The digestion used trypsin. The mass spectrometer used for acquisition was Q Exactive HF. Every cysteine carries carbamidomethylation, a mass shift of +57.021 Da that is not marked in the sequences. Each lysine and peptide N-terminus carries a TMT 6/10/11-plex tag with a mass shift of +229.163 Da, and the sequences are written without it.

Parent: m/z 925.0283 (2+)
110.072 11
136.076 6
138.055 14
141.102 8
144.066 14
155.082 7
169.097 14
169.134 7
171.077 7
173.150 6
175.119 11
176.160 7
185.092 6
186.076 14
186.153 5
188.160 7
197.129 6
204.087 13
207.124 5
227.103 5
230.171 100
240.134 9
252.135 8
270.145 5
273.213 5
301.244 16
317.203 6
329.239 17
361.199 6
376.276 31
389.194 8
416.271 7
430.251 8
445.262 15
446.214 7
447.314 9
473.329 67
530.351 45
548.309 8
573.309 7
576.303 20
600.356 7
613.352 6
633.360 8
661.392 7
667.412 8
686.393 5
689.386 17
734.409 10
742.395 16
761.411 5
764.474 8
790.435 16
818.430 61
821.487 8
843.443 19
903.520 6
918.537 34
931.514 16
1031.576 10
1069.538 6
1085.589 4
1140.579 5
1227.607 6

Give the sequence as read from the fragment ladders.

The uncharged mass of the precursor at m/z 925.0283 (2+) is 1848.042 Da.

Here is the y series, read from the C-terminus and starting from water plus a proton (19.018):
y1 376.276: +357.258 = K(+229.16)
y2 473.329: +97.053 = P
y3 530.351: +57.022 = G
y4 667.412: +137.061 = H
y6 821.487: +154.075 = a gap consistent with G + P
y7 918.537: +97.050 = P
Beyond the last y ion, up to the whole peptide (MH+): 930.51 = residues not identified by this step

b-ion series, N-terminus onward, starting at 1.007 (a proton):
b1 329.239: +328.232 = V with the terminal +229.16
b2 416.271: +87.032 = S
b3 576.303: +160.032 = C(+57.02)
b4 689.386: +113.083 = L/I
b5 818.430: +129.044 = E
b6 931.514: +113.084 = L/I
b8 1085.589: +154.075 = a gap consistent with G + P

From b 1085.589, y 821.487 and the neutral mass: 57.02 = G
From b 1085.589, y 667.412 and the neutral mass: 97.06 = P

Record: peptide VSCLEIPGPHGPK, matched; mass 1848.033 Da, calculated. These steps cannot tell L from I.

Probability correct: 0.99
Interpreted peaks:
376.276 y1+
473.329 y2+
530.351 y3+
667.412 y4+
821.487 y6+
918.537 y7+
329.239 b1+
416.271 b2+
576.303 b3+
689.386 b4+
818.430 b5+
931.514 b6+
1085.589 b8+
301.244 a1+
548.309 a3+
661.392 a4+
790.435 a5+
903.520 a6+
155.082 internal PG
252.135 internal PGP
389.194 internal PGPH
446.214 internal PGPHG
110.072 imm. H
230.171 intact tag